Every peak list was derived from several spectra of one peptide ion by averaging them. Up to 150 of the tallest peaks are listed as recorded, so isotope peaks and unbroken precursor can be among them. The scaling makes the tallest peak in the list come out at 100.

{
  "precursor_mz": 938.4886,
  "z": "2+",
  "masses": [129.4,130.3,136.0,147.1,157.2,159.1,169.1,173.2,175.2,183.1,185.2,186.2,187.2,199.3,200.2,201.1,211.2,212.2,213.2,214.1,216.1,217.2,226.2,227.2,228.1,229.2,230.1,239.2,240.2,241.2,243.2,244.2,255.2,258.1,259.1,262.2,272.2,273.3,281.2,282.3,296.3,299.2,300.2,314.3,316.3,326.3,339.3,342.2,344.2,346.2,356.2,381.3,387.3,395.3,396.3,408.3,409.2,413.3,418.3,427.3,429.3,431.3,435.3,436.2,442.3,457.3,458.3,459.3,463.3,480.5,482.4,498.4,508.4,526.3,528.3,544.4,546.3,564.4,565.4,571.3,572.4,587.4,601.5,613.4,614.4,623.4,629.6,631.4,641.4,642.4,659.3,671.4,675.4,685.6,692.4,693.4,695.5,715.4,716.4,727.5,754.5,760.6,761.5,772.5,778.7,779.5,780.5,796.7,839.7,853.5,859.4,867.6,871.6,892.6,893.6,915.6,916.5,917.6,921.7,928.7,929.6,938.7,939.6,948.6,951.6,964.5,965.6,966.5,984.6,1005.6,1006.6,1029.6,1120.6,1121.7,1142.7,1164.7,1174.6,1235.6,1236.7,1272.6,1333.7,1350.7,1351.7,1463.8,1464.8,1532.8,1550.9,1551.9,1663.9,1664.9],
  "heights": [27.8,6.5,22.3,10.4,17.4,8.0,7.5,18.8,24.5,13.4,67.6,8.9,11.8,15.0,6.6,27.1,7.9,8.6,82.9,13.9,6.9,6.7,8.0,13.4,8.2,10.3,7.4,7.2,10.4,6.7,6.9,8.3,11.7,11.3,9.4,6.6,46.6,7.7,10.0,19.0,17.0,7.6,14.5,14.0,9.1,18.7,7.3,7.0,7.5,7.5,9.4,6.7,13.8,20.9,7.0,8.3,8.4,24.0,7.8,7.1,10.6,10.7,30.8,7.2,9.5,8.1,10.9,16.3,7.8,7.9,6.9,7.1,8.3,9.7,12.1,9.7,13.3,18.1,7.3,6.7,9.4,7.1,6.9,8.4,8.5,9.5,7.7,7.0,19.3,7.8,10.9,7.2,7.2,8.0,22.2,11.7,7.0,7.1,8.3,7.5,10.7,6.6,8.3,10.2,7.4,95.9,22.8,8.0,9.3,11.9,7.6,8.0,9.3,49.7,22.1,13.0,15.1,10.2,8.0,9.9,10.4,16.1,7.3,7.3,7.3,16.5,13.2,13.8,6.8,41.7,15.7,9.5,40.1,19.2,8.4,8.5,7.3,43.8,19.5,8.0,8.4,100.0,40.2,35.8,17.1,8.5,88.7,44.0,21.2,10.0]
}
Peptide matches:
1. VLISLDDDLLSQEYPR [0.99]
Modifications: none
Molecular formula: C83H134N20O29
Cleavages seen: 14 of 15
Order not fixed by the main ion series: V1-L2
Identified fragments: 175.2 (y1 +R); 272.2 (y2 +P); 435.3 (y3 +Y); 564.4 (y4 +E); 692.4 (y5 +Q); 779.5 (y6 +S); 892.6 (y7 +L); 1005.6 (y8 +L); 1120.6 (y9 +D); 1235.6 (y10 +D); 1350.7 (y11 +D); 1463.8 (y12 +L); 1550.9 (y13 +S); 1663.9 (y14 +I); 213.2 (b2 +VL); 326.3 (b3 +I); 413.3 (b4 +S); 526.3 (b5 +L); 641.4 (b6 +D); 871.6 (b8 +DD); 984.6 (b9 +L); 157.2 (y1-H2O); 255.2 (y2-NH3); 418.3 (y3-NH3); 675.4 (y5-NH3); 1333.7 (y11-NH3); 1532.8 (y13-H2O); 395.3 (b4-H2O); 508.4 (b5-H2O); 623.4 (b6-H2O); 853.5 (b8-H2O); 966.5 (b9-H2O); 185.2 (a2); 498.4 (a5); 613.4 (a6); 929.6 (p-H2O^2); 396.3 (b4-H2O M+1); 436.2 (y3 M+1); 565.4 (y4 M+1); 642.4 (b6 M+1); 693.4 (y5 M+1); 780.5 (y6 M+1); 893.6 (y7 M+1); 1006.6 (y8 M+1); 1121.7 (y9 M+1); 1236.7 (y10 M+1); 1351.7 (y11 M+1); 1464.8 (y12 M+1); 1551.9 (y13 M+1); 1664.9 (y14 M+1)

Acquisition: Biological source: Zea mays. Ion dissociation was performed by HCD. Low-resolution MS/MS; allow 0.5 m/z on fragment masses.